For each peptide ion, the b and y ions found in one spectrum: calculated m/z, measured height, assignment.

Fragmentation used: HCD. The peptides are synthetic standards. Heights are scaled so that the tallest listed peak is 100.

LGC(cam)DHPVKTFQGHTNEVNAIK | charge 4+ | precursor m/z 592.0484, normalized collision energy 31
147.113 23 y1
171.113 13 b2
260.197 5 y2
331.234 3 y3
445.277 4 y4
454.226 2 b8++
504.750 5 b9++
513.272 6 y9++
541.783 3 y10++
544.345 3 y5
578.284 3 b10++
583.229 4 b5
594.988 8 y16+++
607.949 7 b16+++
640.674 12 y17+++
642.314 3 b11++
673.388 3 y6
678.987 10 b18+++
679.347 14 y12++
729.870 7 y13++
732.360 28 y19+++
739.354 6 b13++
740.360 6 b20+++
751.367 100 y20+++
779.350 4 b7
787.431 7 y7
793.918 5 y14++
888.479 8 y8
891.979 15 y16++
907.445 3 b8
1053.495 4 b19++
1082.559 3 y10

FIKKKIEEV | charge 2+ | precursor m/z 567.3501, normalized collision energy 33
118.086 11 y1
247.129 5 y2
261.160 18 b2
376.171 2 y3
379.768 2 b6++
437.274 29 y7++
444.289 13 b7++
493.816 21 y8++
508.811 47 b8++
517.350 4 b4
617.350 19 y5
645.445 5 b5
745.445 44 y6
758.529 9 b6
873.540 100 y7
887.571 14 b7
986.624 7 y8
1016.614 5 b8

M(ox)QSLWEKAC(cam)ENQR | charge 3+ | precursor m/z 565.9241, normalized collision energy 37
175.119 61 y1
276.101 19 b2
303.178 15 y2
417.220 21 y3
453.217 23 y7++
517.738 21 y8++
546.263 22 y4
610.777 12 y9++
706.294 69 y5
710.836 23 y11++
777.331 100 y6
905.426 41 y7
1034.468 36 y8
1220.548 14 y9

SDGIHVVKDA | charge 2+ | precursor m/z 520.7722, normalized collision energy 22
203.066 8 b2
205.082 36 y2
260.088 13 b3
333.177 39 y3
334.690 17 y6++
373.172 18 b4
418.735 13 b8++
419.743 100 y8++
432.245 25 y4
476.248 97 b9++
477.256 8 y9++
510.231 20 b5
531.314 26 y5
609.299 36 b6
668.373 58 y6
708.367 57 b7
781.457 3 y7
836.462 30 b8
838.478 11 y8

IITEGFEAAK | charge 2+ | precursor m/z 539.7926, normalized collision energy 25
147.113 1 y1
218.150 1 y2
227.175 31 b2
289.187 2 y3
328.223 4 b3
376.185 1 y7++
418.230 1 y4
426.709 6 y8++
457.266 1 b4
483.251 2 y9++
514.287 1 b5
565.298 1 y5
622.320 13 y6
661.356 1 b6
751.362 10 y7
790.398 1 b7
852.410 100 y8
861.435 1 b8
932.472 1 b9
965.494 7 y9

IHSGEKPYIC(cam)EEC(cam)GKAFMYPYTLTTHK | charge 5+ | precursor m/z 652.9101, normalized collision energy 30
147.113 10 y1
251.150 75 b2
284.172 21 y2
300.179 5 y5++
338.182 8 b3
350.703 5 y6++
375.198 1 y9+++
375.201 1 b7++
385.219 16 y3
456.732 2 b8++
480.761 30 y8++
486.267 44 y4
513.274 6 b9++
524.246 6 b5
593.290 7 b10++
596.940 2 b15+++
599.351 45 y5
620.619 9 b16+++
652.341 7 b6
657.811 10 b11++
669.641 22 b17+++
700.399 100 y6
713.322 25 b18+++
722.332 9 b12++
746.001 2 y18+++
767.676 10 b19+++
802.348 5 b13++
863.462 33 y7
894.906 9 b15++
930.424 7 b16++
960.515 39 y8
1003.959 10 b17++
1025.542 5 b9
1069.479 13 b18++

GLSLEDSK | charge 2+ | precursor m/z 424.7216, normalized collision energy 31
147.113 18 y1
171.113 27 b2
234.145 38 y2
258.145 10 b3
349.172 16 y3
478.214 29 y4
591.298 18 y5
678.330 100 y6